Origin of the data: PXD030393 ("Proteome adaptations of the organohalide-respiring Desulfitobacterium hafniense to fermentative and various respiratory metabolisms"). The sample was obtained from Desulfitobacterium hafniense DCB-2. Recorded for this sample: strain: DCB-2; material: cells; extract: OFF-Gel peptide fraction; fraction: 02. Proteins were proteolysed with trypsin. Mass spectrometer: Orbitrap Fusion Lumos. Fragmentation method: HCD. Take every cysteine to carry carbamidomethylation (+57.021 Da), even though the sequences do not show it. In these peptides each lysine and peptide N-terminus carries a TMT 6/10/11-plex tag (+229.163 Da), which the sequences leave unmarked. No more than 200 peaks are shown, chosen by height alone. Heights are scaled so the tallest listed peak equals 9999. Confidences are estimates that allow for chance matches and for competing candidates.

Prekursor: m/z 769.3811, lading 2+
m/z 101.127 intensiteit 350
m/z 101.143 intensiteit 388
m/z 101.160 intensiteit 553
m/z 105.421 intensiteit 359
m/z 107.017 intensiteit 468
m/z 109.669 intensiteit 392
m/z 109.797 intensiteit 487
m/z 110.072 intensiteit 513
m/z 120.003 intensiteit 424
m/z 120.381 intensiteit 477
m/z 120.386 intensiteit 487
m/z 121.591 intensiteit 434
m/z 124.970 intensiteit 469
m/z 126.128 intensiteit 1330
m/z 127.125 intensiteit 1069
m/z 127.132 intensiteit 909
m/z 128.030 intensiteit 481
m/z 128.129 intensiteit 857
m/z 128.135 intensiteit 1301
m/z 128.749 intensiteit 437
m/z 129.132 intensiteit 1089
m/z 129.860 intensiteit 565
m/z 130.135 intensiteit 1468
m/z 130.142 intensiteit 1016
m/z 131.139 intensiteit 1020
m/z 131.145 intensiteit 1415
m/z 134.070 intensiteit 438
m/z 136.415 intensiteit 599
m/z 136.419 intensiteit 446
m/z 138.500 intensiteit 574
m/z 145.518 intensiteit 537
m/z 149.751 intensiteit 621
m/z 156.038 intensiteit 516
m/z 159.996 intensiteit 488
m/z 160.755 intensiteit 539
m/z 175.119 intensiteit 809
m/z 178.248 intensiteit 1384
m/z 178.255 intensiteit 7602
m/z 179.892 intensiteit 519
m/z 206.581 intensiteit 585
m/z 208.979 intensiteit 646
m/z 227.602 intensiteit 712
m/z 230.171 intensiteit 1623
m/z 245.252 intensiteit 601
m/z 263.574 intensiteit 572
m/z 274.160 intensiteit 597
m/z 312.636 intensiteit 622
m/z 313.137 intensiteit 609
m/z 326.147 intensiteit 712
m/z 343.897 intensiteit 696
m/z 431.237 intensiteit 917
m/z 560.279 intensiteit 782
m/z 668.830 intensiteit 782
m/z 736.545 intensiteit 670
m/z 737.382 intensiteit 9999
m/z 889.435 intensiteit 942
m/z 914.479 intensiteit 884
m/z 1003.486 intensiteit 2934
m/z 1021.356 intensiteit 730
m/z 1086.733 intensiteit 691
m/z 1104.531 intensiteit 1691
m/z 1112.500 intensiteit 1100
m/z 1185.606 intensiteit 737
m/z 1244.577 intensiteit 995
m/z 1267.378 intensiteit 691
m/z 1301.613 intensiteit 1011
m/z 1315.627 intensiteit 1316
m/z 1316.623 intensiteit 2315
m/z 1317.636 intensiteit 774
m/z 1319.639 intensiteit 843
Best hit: GM[+15.9949]TNTVEEAANR
Posterior probability: 0.90
Modified residues: oxidation on M2 | Molecular formula: C58[13C]4H105N18[15N]O24S | Calculated monoisotopic mass: 1536.7405 Da | Mass error: +4.6 ppm | Share of listed intensity explained: 44% | Source protein: 33 kDa chaperonin (hslO, B8FS68) | Organism: Desulfitobacterium hafniense | Observed mass: 1536.748 Da | Cleavage: one end was not made by the enzyme | Order not shown by the fragments: G1-M2, T5-E7, A9-N11
Ions assigned:
y1: 175.119
y4: 431.237
y5: 560.279
y8: 889.435
y9: 1003.486
y10: 1104.531
b7-CH4SO: 914.479
prec-CH4SO++: 737.382
whole tag: 230.171
tag reporter: 126.128
tag reporter: 127.125
tag reporter: 127.132
tag reporter: 128.129
tag reporter: 128.135
tag reporter: 129.132
tag reporter: 130.135
tag reporter: 130.142
tag reporter: 131.139
tag reporter: 131.145